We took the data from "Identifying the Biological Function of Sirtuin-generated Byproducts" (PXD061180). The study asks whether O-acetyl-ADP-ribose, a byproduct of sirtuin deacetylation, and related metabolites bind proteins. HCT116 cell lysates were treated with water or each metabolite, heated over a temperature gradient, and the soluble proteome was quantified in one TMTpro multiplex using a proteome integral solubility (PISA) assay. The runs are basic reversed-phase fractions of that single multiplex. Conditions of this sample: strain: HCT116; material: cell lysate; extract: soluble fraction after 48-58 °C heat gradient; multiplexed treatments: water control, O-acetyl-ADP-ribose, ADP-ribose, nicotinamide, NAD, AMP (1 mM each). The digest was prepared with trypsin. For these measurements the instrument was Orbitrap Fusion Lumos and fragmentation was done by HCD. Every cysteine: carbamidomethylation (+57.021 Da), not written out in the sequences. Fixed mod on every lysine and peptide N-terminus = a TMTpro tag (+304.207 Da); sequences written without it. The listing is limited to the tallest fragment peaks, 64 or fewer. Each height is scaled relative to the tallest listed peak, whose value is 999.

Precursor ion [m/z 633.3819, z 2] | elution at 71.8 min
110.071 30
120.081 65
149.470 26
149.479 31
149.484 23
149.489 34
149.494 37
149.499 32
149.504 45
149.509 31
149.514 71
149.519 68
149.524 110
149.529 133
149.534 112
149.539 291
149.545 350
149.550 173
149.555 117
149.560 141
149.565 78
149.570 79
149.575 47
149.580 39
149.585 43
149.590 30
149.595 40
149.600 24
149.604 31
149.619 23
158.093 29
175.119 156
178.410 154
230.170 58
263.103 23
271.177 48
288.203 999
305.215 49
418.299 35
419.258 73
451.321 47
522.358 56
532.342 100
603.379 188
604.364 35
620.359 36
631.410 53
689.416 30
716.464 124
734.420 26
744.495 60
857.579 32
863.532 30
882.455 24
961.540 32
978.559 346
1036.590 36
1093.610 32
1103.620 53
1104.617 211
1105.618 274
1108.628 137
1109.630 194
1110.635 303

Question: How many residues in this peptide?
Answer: 8 amino acid residues.

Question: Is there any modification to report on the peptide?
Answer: The answer is no.

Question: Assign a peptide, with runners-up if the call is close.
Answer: NLAIFDLR
Probability correct: 99%
Other possibilities: none

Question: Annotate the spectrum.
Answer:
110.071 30 ?
120.081 65 Imm-F
149.470 26 ?
149.479 31 ?
149.484 23 ?
149.489 34 ?
149.494 37 ?
149.499 32 ?
149.504 45 ?
149.509 31 ?
149.514 71 ?
149.519 68 ?
149.524 110 ?
149.529 133 ?
149.534 112 ?
149.539 291 ?
149.545 350 ?
149.550 173 ?
149.555 117 ?
149.560 141 ?
149.565 78 ?
149.570 79 ?
149.575 47 ?
149.580 39 ?
149.585 43 ?
149.590 30 ?
149.595 40 ?
149.600 24 ?
149.604 31 ?
149.619 23 ?
158.093 29 y1-NH3
175.119 156 y1
178.410 154 ?
230.170 58 ?
263.103 23 ?
271.177 48 y2-NH3
288.203 999 y2
305.215 49 tag ion
418.299 35 ?
419.258 73 b1
451.321 47 ?
522.358 56 ?
532.342 100 b2
603.379 188 b3
604.364 35 ?
620.359 36 ?
631.410 53 ?
689.416 30 ?
716.464 124 b4
734.420 26 y6
744.495 60 ?
857.579 32 ?
863.532 30 b5
882.455 24 ?
961.540 32 b6-NH3
978.559 346 b6
1036.590 36 ?
1093.610 32 ?
1103.620 53 ?
1104.617 211 ?
1105.618 274 ?
1108.628 137 ?
1109.630 194 ?
1110.635 303 ?

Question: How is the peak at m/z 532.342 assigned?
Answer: The signal at m/z 532.342 is annotated b2: the first 2 residues (NL), charge 1+.

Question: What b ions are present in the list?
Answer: b1, b2, b3, b4, b5 and b6.

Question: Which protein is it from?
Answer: GATOR2 complex protein MIOS (MIOS, Q9NXC5), residues 207 to 214.